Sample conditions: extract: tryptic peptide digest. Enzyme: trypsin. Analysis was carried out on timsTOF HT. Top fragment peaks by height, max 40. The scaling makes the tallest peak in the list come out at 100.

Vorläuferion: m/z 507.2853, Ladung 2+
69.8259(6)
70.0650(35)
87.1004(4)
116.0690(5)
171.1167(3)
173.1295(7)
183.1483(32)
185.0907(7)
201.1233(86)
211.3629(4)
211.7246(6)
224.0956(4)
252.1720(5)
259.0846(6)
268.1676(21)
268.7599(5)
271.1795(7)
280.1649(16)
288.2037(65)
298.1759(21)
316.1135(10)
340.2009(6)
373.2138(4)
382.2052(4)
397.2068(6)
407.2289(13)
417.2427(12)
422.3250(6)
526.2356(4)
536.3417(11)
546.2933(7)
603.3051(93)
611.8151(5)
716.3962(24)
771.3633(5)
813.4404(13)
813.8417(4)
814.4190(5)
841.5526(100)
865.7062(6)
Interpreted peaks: 70.0650 Imm-P | 173.1295 a2 | 185.0907 int SP | 201.1233 b2 | 268.1676 int PLG | 271.1795 y2-NH3 | 280.1649 b3-H2O | 288.2037 y2 | 298.1759 b3 | 316.1135 int GEE | 397.2068 int PLGE | 407.2289 y7(2+) | 417.2427 y3 | 546.2933 y4 | 603.3051 y5 | 716.3962 y6 | 813.4404 y7
Putative peptide: LSPLGEELR (0.99)
Modifications: none; Elemental formula: C44H76N12O15; Precursor mass error: +0.7 ppm; Intensity explained: 65%; Cleavages seen: 6 of 8; Neutral mass: 1012.556 Da; Stretches of unproven order: L1-S2, L8-R9